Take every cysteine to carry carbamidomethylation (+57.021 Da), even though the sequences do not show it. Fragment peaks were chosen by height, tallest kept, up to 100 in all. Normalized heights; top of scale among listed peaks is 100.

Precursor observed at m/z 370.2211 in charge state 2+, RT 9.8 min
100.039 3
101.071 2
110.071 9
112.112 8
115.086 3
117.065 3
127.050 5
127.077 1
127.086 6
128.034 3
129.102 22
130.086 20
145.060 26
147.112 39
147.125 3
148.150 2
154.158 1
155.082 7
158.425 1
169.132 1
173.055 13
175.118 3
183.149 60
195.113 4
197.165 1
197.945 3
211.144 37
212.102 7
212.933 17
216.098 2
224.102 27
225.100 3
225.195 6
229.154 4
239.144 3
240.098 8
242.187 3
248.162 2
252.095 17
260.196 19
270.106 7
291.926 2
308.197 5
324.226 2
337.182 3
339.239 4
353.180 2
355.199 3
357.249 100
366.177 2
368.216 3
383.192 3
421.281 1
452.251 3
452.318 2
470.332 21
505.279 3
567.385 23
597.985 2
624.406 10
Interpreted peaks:
147.112 y1
357.249 y3
470.332 y4
567.385 y5
624.406 y6
173.055 b2
270.106 b3
383.192 b4
129.102 y1-H2O
130.086 y1-NH3
339.239 y3-H2O
252.095 b3-H2O
145.060 a2
355.199 a4
127.086 GP-CO internal
155.082 GP internal
183.149 PL-CO internal
211.144 PL internal
324.226 PLL internal
421.281 PLLP internal
Putative peptide: DGPLLPK
Conf.: 0.40
Close rivals: DGLPLPK (confidence 0.10); DGLPPLK (confidence 0.05)
Two adjacent residues could be the other way round.
Precursor neutral mass: 738.428 Da

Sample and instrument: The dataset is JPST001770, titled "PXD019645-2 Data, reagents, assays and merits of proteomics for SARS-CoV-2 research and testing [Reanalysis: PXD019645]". Proteolysis was carried out with trypsin. Instrument used: Orbitrap Fusion Lumos.